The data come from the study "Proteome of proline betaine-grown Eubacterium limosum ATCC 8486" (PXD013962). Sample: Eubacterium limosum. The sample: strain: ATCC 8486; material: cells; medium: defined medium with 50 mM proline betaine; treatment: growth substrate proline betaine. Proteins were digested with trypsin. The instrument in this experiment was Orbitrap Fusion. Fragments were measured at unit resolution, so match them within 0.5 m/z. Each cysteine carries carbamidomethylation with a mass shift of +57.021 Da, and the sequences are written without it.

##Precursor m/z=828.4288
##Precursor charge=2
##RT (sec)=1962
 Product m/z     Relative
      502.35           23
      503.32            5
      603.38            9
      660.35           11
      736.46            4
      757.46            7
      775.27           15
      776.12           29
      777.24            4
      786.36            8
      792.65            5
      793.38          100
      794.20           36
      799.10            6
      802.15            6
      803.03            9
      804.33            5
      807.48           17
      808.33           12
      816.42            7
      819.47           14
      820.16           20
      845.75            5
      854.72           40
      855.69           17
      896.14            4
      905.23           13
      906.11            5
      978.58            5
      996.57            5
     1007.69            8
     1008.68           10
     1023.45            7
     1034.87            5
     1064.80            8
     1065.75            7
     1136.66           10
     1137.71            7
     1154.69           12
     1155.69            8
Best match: TATIYVSIFGTPEEK
Conf.: 90%
Monoisotopic mass: 1654.8454 Da
Error: -1.4 ppm
Explained intensity: 26%
Measured neutral mass: 1654.843 Da
Fragment annotation:
  502.35 y4
  603.38 y5
  660.35 y6
  807.48 y7
  1007.69 y9
  736.46 b7
  996.57 b9
  1154.69 b11
  978.58 b9-H2O
  1136.66 b11-H2O
  819.47 precursor-H2O²⁺
  503.32 y4 isotope
  1137.71 b11-H2O isotope
  1155.69 b11 isotope